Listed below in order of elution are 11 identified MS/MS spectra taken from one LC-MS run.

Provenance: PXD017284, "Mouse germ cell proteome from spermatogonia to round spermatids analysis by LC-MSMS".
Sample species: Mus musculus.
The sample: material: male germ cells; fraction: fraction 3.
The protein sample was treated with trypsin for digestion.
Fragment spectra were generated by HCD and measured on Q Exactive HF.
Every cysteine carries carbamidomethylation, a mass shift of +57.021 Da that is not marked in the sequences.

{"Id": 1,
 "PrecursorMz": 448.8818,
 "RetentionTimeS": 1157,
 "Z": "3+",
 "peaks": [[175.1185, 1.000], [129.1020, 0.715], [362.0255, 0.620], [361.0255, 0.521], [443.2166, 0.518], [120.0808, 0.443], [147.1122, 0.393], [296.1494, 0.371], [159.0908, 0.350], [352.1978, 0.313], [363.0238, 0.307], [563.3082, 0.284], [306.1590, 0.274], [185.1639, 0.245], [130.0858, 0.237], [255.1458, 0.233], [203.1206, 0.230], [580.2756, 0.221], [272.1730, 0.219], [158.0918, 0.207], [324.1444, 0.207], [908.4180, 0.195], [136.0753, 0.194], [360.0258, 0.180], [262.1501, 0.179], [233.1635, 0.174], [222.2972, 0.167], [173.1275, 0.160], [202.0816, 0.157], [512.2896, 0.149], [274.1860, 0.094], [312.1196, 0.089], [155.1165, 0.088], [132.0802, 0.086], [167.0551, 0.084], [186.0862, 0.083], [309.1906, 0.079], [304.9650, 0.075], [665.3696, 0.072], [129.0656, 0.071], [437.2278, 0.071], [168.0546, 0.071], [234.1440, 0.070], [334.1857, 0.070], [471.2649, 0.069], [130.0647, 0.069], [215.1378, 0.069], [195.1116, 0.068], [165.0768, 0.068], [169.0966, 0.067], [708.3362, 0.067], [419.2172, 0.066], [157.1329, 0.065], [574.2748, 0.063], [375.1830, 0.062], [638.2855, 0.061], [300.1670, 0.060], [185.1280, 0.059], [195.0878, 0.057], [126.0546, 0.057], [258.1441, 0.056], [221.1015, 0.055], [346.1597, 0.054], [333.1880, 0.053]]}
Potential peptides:
1) HWLAEQHHMR (99%)
Mass error: -5.2 ppm
Fragment matches: {"175.1185": "y1", "443.2166": "y3", "296.1494": "a2", "159.0908": "imm. W", "306.1590": "y2", "580.2756": "y4", "158.0918": "y1-NH3", "324.1444": "b2", "908.4180": "y7", "437.2278": "b3", "708.3362": "y5", "419.2172": "b3-H2O", "346.1597": "y5-NH3++"}

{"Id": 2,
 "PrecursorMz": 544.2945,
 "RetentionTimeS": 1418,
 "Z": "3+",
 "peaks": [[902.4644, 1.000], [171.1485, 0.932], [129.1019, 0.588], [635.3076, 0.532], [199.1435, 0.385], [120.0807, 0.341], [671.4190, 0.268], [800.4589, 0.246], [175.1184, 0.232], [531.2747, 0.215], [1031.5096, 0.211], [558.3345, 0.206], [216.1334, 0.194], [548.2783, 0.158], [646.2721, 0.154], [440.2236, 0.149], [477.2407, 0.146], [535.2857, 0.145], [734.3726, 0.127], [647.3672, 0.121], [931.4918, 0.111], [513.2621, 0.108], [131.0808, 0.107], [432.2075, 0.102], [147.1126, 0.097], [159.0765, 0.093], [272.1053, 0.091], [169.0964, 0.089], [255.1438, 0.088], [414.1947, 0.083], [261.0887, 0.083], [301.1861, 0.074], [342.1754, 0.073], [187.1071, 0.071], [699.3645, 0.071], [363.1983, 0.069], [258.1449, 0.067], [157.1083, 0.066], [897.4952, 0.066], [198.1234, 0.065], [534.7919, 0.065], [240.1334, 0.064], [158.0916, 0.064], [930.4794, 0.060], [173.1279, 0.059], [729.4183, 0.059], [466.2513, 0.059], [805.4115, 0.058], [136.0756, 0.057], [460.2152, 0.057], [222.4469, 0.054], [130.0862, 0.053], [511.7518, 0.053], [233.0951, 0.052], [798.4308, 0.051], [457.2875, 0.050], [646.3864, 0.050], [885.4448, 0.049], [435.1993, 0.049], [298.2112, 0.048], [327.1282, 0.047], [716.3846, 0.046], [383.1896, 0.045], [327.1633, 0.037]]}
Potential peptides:
1) VVVSSKEPAVSANSTR (99%)
Mass error: -4.2 ppm
Fragment matches: {"902.4644": "y9", "171.1485": "a2", "635.3076": "y6", "199.1435": "b2", "175.1184": "y1", "1031.5096": "y10", "216.1334": "int SK", "548.2783": "y5", "477.2407": "y4", "734.3726": "y7", "131.0808": "int SA-CO", "432.2075": "int SSKE", "159.0765": "int SA", "169.0964": "int PA", "187.1071": "int VS", "363.1983": "y3", "258.1449": "int KE", "157.1083": "y1-H2O", "897.4952": "b9", "198.1234": "int SK-H2O", "240.1334": "int KE-H2O", "158.0916": "y1-NH3", "729.4183": "b7", "805.4115": "y8", "460.2152": "y4-NH3", "885.4448": "y9-NH3", "298.2112": "b3"}

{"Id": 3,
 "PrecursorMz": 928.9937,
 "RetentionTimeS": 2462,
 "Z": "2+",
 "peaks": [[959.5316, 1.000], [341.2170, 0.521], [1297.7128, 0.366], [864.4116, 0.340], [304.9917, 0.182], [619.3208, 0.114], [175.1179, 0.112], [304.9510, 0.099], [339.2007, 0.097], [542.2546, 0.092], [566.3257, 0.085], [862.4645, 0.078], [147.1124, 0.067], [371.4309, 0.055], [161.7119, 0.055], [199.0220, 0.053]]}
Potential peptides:
1) TATGTQPLQPPQAPQPPK (90%)
Mass error: -3.4 ppm
Fragment matches: {"959.5316": "y9", "341.2170": "y3", "1297.7128": "y12", "619.3208": "int PPQAPQ", "339.2007": "int QPL", "542.2546": "b6-H2O", "566.3257": "y5", "862.4645": "y8", "147.1124": "y1"}

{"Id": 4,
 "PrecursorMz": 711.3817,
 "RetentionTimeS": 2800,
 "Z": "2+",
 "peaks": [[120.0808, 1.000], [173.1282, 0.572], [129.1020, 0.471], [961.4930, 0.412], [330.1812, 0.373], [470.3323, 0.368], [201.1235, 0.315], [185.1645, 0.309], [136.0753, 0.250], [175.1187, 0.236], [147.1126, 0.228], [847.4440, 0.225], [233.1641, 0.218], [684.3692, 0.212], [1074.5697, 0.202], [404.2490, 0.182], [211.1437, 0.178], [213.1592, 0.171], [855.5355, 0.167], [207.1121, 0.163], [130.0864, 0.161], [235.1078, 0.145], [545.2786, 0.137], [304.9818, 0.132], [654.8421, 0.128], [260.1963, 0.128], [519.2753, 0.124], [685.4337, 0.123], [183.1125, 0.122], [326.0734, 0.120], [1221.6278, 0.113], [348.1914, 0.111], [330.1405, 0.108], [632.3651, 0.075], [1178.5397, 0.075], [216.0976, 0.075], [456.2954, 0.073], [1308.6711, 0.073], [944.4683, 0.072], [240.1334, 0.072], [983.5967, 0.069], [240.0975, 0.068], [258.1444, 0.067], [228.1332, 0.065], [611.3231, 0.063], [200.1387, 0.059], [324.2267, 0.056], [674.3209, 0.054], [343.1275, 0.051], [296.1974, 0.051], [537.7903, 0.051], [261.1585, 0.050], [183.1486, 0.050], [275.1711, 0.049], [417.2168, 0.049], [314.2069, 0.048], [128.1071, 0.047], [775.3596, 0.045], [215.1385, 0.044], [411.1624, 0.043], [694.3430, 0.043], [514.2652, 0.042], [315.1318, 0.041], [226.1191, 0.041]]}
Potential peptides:
1) ISFLNSQIDKEK (99%)
Mass error: -5.2 ppm
Fragment matches: {"120.0808": "imm. F", "173.1282": "a2", "129.1020": "y1-H2O", "961.4930": "y8", "330.1812": "b3-H2O", "201.1235": "b2", "147.1126": "y1", "847.4440": "y7", "233.1641": "int FL-CO", "1074.5697": "y9", "404.2490": "y3", "207.1121": "int SF-CO", "130.0864": "y1-NH3", "235.1078": "int SF", "654.8421": "y11++", "519.2753": "y4", "183.1125": "b2-H2O", "1221.6278": "y10", "348.1914": "b3", "330.1405": "int NSQ", "632.3651": "y5", "216.0976": "int SQ", "1308.6711": "y11", "944.4683": "y8-NH3", "258.1444": "y2-H2O", "228.1332": "int LN", "611.3231": "y10++", "200.1387": "int LN-CO", "537.7903": "y9++", "261.1585": "int FL"}

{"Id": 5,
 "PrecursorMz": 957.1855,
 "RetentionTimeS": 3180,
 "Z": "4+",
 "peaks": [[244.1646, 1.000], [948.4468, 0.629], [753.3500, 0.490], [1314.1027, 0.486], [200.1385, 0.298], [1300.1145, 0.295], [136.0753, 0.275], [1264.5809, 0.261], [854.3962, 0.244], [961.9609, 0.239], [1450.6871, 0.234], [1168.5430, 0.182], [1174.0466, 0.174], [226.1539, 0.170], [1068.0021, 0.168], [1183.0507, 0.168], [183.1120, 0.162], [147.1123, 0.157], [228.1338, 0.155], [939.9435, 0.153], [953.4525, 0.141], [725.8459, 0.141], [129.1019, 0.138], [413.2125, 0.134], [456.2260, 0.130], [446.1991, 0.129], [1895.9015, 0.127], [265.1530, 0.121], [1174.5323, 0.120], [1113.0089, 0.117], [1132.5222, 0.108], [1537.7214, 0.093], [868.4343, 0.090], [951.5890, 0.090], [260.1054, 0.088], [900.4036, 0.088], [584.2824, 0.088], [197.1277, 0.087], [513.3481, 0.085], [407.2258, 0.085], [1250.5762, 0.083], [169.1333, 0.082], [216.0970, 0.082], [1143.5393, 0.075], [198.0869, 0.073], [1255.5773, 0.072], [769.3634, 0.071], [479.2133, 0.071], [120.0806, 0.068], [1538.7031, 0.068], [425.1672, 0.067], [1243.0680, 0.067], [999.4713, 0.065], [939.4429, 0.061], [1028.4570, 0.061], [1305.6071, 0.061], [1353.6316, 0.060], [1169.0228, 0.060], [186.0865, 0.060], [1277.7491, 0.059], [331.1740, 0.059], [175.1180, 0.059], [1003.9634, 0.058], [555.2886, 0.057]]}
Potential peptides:
1) QVPVMQGAGMQGASMQGGSQPGGFSPGQSQVTPQDHEK (90%)
Mass error: -4.6 ppm
Fragment matches: {"948.4468": "y18++", "753.3500": "y6", "200.1385": "a2", "854.3962": "y7", "1450.6871": "y13", "1168.5430": "y10", "147.1123": "y1", "228.1338": "b2", "725.8459": "y13++", "129.1019": "y1-H2O", "413.2125": "y3", "456.2260": "int PVMQ", "446.1991": "int PGGFS", "1113.0089": "y22++", "1537.7214": "y14", "868.4343": "b9", "260.1054": "int MQ", "900.4036": "y27+++", "584.2824": "int PVMQGA", "197.1277": "int VP", "407.2258": "b4-NH3", "169.1333": "int VP-CO", "216.0970": "int SQ", "198.0869": "int SQ-H2O", "1255.5773": "b13", "769.3634": "y14++", "120.0806": "imm. F", "999.4713": "b10", "939.4429": "y18-H2O++", "1353.6316": "y12", "186.0865": "int QG", "1003.9634": "y19-NH3++", "555.2886": "b5"}

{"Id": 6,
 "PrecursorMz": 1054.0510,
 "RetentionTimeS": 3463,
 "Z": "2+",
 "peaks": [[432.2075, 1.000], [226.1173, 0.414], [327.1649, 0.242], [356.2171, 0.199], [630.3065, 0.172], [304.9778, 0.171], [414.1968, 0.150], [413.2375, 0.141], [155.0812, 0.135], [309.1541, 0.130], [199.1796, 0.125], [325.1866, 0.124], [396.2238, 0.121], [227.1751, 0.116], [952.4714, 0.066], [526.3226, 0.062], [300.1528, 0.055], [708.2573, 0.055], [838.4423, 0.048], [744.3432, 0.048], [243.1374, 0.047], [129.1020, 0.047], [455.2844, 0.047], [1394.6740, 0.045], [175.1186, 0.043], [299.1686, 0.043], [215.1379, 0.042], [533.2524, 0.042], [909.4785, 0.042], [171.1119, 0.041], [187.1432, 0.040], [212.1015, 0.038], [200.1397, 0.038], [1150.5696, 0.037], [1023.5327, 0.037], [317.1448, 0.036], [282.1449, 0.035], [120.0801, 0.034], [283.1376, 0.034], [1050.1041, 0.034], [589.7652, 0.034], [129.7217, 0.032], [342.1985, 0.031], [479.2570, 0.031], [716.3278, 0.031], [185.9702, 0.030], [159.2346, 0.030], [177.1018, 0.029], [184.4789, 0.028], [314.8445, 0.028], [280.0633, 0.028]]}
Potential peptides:
1) IIEVAPQVATQNVNPTPGATS (90%)
Mass error: -3.9 ppm
Fragment matches: {"432.2075": "y5", "226.1173": "int PQ", "327.1649": "int TPGA", "356.2171": "b3", "630.3065": "y7", "414.1968": "y5-H2O", "413.2375": "int IEVA", "155.0812": "int PG", "199.1796": "a2", "325.1866": "int PQV", "396.2238": "int VAPQ", "227.1751": "b2", "526.3226": "b5", "300.1528": "int EVA", "744.3432": "y8", "455.2844": "b4", "299.1686": "int QVA", "533.2524": "y6", "171.1119": "int VA", "212.1015": "int NP", "317.1448": "y4-H2O", "282.1449": "int EVA-H2O", "342.1985": "int IEV"}

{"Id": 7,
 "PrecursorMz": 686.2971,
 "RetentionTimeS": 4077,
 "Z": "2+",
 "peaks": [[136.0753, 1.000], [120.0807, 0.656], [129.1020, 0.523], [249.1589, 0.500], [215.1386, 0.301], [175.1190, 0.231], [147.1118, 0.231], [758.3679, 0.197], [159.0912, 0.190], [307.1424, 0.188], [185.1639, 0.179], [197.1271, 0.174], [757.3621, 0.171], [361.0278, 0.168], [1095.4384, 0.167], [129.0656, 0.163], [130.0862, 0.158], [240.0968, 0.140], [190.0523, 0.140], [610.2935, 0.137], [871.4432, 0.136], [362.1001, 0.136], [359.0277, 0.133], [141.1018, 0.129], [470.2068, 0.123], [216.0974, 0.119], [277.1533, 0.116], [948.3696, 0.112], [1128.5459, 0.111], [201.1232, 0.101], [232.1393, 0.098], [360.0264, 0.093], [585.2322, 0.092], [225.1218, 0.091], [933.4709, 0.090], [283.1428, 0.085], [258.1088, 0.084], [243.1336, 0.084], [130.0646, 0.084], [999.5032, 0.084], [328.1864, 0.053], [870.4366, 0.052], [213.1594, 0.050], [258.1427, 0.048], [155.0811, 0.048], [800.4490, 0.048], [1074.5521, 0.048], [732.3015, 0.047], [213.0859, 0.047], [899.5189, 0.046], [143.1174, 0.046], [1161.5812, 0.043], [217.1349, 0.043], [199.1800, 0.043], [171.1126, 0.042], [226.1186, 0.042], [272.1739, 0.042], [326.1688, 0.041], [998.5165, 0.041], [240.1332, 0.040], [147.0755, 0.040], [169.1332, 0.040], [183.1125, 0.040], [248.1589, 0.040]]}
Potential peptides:
1) LYFSEFDYCK (99%)
Mass error: -4.1 ppm
Fragment matches: {"136.0753": "imm. Y", "120.0807": "imm. F", "129.1020": "y1-H2O", "249.1589": "a2", "147.1118": "y1", "307.1424": "y2", "1095.4384": "y8", "130.0862": "y1-NH3", "470.2068": "y3", "277.1533": "b2", "948.3696": "y7", "585.2322": "y4", "732.3015": "y5"}

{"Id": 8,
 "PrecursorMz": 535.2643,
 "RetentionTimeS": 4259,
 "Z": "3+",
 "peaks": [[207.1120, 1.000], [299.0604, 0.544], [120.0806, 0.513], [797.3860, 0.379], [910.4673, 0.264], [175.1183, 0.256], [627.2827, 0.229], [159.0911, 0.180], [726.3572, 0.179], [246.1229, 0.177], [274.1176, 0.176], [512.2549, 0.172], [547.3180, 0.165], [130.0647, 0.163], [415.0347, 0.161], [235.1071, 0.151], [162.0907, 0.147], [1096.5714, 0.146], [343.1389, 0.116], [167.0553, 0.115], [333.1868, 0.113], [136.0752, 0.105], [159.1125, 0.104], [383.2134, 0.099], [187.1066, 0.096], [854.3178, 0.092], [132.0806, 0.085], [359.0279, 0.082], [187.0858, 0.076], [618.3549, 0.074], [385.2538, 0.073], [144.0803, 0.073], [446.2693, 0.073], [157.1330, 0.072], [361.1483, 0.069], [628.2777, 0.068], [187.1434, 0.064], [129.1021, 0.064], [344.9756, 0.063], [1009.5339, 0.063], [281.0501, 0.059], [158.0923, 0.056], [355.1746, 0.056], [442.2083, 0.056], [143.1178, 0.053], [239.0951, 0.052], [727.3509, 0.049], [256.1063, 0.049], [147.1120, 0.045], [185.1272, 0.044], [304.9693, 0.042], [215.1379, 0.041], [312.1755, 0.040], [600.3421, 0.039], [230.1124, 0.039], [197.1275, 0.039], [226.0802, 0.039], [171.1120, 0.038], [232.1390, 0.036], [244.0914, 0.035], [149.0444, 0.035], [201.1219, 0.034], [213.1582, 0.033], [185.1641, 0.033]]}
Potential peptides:
1) SFSWSVLAVDEAHR (99%)
Mass error: -5.0 ppm
Fragment matches: {"207.1120": "a2", "120.0806": "imm. F", "797.3860": "y7", "910.4673": "y8", "175.1183": "y1", "627.2827": "y5", "159.0911": "imm. W", "726.3572": "y6", "246.1229": "int SW-CO", "274.1176": "int SW", "512.2549": "y4", "235.1071": "b2", "1096.5714": "y10", "343.1389": "int SWS-H2O", "159.1125": "int SV-CO", "383.2134": "y3", "187.1066": "int SV", "157.1330": "int LA-CO", "361.1483": "int SWS", "1009.5339": "y9", "158.0923": "y1-NH3", "143.1178": "int AV-CO", "256.1063": "int SW-H2O", "185.1272": "int LA", "312.1755": "y2", "171.1120": "int AV", "213.1582": "int VL", "185.1641": "int VL-CO"}

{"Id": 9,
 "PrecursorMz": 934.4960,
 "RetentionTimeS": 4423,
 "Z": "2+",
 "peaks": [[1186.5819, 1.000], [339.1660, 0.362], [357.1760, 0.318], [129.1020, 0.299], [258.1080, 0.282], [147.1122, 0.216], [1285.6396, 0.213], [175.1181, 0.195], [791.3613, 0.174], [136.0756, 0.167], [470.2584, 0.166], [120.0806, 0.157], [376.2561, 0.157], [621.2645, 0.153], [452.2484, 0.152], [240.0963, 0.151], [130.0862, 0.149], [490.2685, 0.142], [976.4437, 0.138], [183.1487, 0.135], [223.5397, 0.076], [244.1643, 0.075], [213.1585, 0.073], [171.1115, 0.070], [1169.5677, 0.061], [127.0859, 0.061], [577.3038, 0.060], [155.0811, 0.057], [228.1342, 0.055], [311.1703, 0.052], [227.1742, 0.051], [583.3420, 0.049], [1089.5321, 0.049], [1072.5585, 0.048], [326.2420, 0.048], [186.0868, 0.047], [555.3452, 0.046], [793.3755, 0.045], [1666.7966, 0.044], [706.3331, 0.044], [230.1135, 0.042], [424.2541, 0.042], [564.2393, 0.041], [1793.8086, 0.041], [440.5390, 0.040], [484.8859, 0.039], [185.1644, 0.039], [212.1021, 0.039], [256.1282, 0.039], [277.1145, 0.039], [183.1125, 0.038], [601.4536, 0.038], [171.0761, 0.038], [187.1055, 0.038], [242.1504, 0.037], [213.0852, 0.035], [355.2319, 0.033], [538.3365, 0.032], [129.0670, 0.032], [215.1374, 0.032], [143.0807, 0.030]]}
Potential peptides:
1) EQVLLVPLGQGLGCQEK (99%)
Mass error: -5.3 ppm
Fragment matches: {"1186.5819": "y11", "339.1660": "b3-H2O", "357.1760": "b3", "129.1020": "y1-H2O", "258.1080": "b2", "147.1122": "y1", "1285.6396": "y12", "791.3613": "y7", "470.2584": "b4", "621.2645": "y5", "452.2484": "b4-H2O", "240.0963": "b2-H2O", "130.0862": "y1-NH3", "976.4437": "y9", "213.1585": "int VL", "171.1115": "int LG", "1169.5677": "y11-NH3", "228.1342": "int QV", "227.1742": "int LL", "583.3420": "b5", "1089.5321": "y10", "326.2420": "int VLL", "186.0868": "int GQ", "555.3452": "a5", "230.1135": "a2", "564.2393": "y4", "185.1644": "int VL-CO"}

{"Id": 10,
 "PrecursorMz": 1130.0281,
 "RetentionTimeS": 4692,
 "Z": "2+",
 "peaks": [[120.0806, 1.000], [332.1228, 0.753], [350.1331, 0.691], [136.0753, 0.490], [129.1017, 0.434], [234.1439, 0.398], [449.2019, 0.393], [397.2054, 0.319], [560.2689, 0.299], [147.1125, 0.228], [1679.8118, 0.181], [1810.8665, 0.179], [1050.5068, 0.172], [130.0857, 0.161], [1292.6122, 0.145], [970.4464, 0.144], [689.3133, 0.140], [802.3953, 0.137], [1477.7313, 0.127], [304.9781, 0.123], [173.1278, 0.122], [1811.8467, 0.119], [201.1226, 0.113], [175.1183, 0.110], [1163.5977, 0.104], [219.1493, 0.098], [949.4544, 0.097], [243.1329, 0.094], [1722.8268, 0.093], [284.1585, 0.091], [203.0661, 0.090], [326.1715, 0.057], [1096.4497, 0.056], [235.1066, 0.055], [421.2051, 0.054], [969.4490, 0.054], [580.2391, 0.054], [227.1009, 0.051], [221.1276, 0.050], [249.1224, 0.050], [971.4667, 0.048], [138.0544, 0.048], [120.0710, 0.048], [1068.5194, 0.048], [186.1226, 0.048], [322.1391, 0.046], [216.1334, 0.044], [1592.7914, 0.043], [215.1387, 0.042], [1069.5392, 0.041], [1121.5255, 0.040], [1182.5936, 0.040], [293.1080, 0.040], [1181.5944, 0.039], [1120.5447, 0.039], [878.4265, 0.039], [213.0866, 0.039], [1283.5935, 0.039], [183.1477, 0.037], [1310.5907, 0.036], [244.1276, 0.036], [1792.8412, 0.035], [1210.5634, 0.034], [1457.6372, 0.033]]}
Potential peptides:
1) DSFVMSDGKEITFLEYYSK (99%)
Mass error: -1.6 ppm
Fragment matches: {"120.0806": "imm. F", "332.1228": "b3-H2O", "350.1331": "b3", "136.0753": "imm. Y", "129.1017": "y1-H2O", "234.1439": "y2", "449.2019": "b4", "397.2054": "y3", "560.2689": "y4", "147.1125": "y1", "1679.8118": "y14", "1810.8665": "y15", "1050.5068": "y8", "130.0857": "y1-NH3", "689.3133": "y5", "802.3953": "y6", "1477.7313": "y12", "1163.5977": "y9", "949.4544": "y7", "243.1329": "int EI", "203.0661": "b2", "1096.4497": "b10", "235.1066": "int SF", "421.2051": "a4", "580.2391": "b5", "221.1276": "int TF-CO", "249.1224": "int TF", "186.1226": "int GK", "322.1391": "a3", "216.1334": "y2-H2O", "1592.7914": "y13", "215.1387": "int IT", "1121.5255": "precursor-NH3++", "1310.5907": "b12", "1792.8412": "y15-H2O", "1457.6372": "b13"}

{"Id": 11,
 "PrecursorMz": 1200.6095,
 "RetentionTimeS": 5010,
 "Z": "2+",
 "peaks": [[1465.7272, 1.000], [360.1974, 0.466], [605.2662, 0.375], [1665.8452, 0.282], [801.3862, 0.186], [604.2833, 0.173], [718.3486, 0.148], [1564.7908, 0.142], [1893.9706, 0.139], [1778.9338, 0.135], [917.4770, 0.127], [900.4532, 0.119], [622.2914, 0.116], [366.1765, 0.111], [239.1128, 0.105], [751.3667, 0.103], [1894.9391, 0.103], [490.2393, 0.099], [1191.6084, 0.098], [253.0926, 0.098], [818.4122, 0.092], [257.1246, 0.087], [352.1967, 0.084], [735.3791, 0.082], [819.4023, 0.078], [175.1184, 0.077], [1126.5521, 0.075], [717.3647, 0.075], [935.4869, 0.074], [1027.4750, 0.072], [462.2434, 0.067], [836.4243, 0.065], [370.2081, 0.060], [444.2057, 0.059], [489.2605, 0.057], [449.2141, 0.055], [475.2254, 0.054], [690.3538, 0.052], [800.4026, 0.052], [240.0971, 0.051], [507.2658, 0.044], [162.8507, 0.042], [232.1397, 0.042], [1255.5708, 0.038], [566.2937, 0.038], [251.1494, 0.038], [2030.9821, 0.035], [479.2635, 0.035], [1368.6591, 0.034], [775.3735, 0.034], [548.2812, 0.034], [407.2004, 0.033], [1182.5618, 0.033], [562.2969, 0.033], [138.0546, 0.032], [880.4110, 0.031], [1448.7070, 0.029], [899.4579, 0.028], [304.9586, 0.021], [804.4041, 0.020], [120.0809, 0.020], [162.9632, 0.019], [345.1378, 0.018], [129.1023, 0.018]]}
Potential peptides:
1) QQLHDITVPLEVFEYIDQGR (99%)
Mass error: -3.2 ppm
Fragment matches: {"1465.7272": "y12", "360.1974": "y3", "605.2662": "b5-NH3", "1665.8452": "y14", "604.2833": "b5-H2O", "718.3486": "b6-NH3", "1564.7908": "y13", "1893.9706": "y16", "1778.9338": "y15", "917.4770": "b8-H2O", "622.2914": "b5", "366.1765": "int LHD", "239.1128": "b2-H2O", "751.3667": "y6", "490.2393": "b4-NH3", "1191.6084": "precursor-H2O++", "253.0926": "int HD", "818.4122": "b7-H2O", "257.1246": "b2", "352.1967": "b3-H2O", "735.3791": "b6", "819.4023": "b7-NH3", "175.1184": "y1", "1126.5521": "y9", "717.3647": "b6-H2O", "935.4869": "b8", "1027.4750": "y8", "836.4243": "b7", "370.2081": "b3", "489.2605": "b4-H2O", "475.2254": "y4", "240.0971": "b2-NH3", "507.2658": "b4", "232.1397": "y2", "1255.5708": "y10", "251.1494": "int LH", "2030.9821": "y17", "479.2635": "int LHDI", "1368.6591": "y11", "880.4110": "y7", "1448.7070": "y12-NH3", "120.0809": "imm. F"}